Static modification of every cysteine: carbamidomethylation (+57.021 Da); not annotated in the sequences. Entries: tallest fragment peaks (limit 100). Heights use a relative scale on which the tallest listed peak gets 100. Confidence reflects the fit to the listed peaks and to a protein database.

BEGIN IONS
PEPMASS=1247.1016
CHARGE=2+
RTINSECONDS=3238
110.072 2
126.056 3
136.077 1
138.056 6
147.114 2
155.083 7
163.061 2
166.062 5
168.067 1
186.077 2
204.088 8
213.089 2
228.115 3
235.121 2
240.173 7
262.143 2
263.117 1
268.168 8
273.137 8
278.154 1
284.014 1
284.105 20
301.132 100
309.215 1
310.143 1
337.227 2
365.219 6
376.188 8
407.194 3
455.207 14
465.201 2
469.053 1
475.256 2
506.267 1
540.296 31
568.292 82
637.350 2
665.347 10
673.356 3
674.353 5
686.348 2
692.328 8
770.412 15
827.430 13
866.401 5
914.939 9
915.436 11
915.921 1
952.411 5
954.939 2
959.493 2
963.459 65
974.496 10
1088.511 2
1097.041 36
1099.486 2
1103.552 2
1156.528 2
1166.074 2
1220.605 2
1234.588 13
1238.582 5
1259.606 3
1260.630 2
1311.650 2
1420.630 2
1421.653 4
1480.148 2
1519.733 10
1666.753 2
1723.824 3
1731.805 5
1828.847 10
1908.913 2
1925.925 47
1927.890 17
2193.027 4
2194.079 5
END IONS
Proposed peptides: {"YHPGLPPPDVADMEFGPPTVNDK": 0.99}
Formula: C113H165N27O35S
Calculated monoisotopic mass: 2492.1682 Da
Precursor error: +8.2 ppm
Share of listed intensity explained: 81%
Protein match: Multiple inositol polyphosphate phosphatase 1 (MINPP1, Q9UNW1)
Residues: 202-224
Species: Homo sapiens
Residues whose order the peaks leave open: Y1-H2, P3-G4, P8-D9, A11-D12, P18-T19
Annotated peaks: 147.11 [y1], 262.14 [y2], 376.19 [y3], 475.26 [y4], 673.36 [y6], 770.41 [y7], 827.43 [y8], 974.50 [y9], 1103.55 [y10], 1234.59 [y11], 1420.63 [y13], 1519.73 [y14], 1731.81 [y16], 866.40 [y16²⁺], 1828.85 [y17], 914.94 [y17²⁺], 1925.93 [y18], 963.46 [y18²⁺], 1097.04 [y21²⁺], 301.13 [b2], 455.21 [b4], 568.29 [b5], 665.35 [b6], 1259.61 [b12], 1666.75 [b15], 1723.82 [b16], 1908.91 [y18-NH3], 954.94 [y18-NH3²⁺], 1088.51 [y21-NH3²⁺], 273.14 [a2], 540.30 [a5], 637.35 [a6], 1238.58 [precursor-NH3²⁺], 155.08 [int PG], 213.09 [int PD], 235.12 [int HP], 268.17 [int PGL], 310.14 [int PPD], 365.22 [int PGLP], 407.19 [int PPPD], 506.27 [int PPPDV], 110.07 [Imm-H], 136.08 [Imm-Y], 915.44 [y17²⁺+i]

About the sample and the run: This sample is of Homo sapiens origin. Ions fragmented via HCD.